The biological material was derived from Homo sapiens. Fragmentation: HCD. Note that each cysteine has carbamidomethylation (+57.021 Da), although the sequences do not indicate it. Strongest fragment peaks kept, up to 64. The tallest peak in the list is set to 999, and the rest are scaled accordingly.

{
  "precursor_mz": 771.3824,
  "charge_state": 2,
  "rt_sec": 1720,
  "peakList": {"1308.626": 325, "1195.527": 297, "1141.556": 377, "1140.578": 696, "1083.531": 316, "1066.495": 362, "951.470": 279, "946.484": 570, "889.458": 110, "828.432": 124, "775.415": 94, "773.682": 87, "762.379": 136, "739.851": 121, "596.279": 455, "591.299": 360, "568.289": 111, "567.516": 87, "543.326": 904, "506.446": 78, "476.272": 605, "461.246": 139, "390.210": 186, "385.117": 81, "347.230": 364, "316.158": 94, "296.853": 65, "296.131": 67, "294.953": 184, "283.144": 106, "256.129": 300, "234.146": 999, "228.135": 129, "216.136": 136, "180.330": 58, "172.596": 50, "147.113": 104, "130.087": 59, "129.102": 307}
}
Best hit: SSVQGHGNAIDEISK, 99%
PTMs: none | Precursor mass error: +1.4 ppm | Bonds covered: 10 of 14 | Residues whose order the peaks leave open: S1-Q4, A9-I10
Matched peaks:
m/z 129.102: y1-H2O
m/z 130.087: y1-NH3
m/z 147.113: y1
m/z 216.136: y2-H2O
m/z 228.135: int. VQ
m/z 234.146: y2
m/z 256.129: b3-H2O
m/z 347.230: y3
m/z 476.272: y4
m/z 568.289: a6
m/z 591.299: y5
m/z 596.279: b6
m/z 762.379: p-H2O++
m/z 775.415: y7
m/z 889.458: y8
m/z 946.484: y9
m/z 951.470: b10
m/z 1066.495: b11
m/z 1083.531: y10
m/z 1140.578: y11
m/z 1195.527: b12
m/z 1308.626: b13